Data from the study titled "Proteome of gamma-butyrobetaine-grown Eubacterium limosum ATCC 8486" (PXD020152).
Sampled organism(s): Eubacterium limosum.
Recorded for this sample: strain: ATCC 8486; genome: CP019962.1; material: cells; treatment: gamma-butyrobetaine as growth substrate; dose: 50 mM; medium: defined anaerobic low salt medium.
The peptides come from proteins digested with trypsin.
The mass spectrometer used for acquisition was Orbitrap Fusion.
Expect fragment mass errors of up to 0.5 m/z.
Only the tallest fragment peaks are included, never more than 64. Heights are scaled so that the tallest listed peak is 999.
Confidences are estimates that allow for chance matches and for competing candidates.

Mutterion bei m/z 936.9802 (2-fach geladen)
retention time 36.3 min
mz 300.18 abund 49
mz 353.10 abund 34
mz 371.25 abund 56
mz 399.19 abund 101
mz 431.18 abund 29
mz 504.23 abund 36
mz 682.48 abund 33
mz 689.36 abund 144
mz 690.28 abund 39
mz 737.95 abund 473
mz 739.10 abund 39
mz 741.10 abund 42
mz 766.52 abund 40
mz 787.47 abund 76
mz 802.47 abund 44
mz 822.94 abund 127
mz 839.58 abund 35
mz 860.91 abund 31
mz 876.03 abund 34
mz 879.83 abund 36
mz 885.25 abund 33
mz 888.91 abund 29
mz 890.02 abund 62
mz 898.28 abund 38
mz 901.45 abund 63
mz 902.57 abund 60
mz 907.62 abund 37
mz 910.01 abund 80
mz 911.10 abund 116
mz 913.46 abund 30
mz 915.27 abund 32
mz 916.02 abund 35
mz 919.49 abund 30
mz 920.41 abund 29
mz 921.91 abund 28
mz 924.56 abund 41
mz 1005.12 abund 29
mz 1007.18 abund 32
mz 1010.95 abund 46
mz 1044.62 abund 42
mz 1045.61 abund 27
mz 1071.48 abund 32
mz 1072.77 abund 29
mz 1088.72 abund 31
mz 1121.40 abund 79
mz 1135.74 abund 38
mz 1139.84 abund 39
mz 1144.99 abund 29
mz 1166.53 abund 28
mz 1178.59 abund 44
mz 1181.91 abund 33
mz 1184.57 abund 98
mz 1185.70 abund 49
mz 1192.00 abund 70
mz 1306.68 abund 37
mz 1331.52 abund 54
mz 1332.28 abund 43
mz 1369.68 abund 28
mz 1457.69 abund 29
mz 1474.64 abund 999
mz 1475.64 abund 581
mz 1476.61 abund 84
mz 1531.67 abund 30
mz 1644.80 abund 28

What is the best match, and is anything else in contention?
{"EVAVPADFIEINAGNWK": "99%"}

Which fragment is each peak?
300.18  b3
371.25  a4
399.19  b4
504.23  y4
682.48  b7
689.36  y6
690.28  y6 13C
737.95  y13^2
787.47  y14^2
802.47  y7
822.94  y15^2
913.46  y8-H2O
924.56  b9-H2O
1044.62  y9
1045.61  y9 13C
1071.48  b10
1166.53  b11-H2O
1184.57  b11
1185.70  b11 13C
1306.68  y11
1369.68  b13
1457.69  y13-NH3
1474.64  y13
1475.64  y13 13C
1644.80  y15

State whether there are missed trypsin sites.
No missed cleavages.

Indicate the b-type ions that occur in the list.
b3, b4, b7, b10, b11 and b13.

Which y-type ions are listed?
y4, y6, y7, y9, y11, y13, y14 and y15.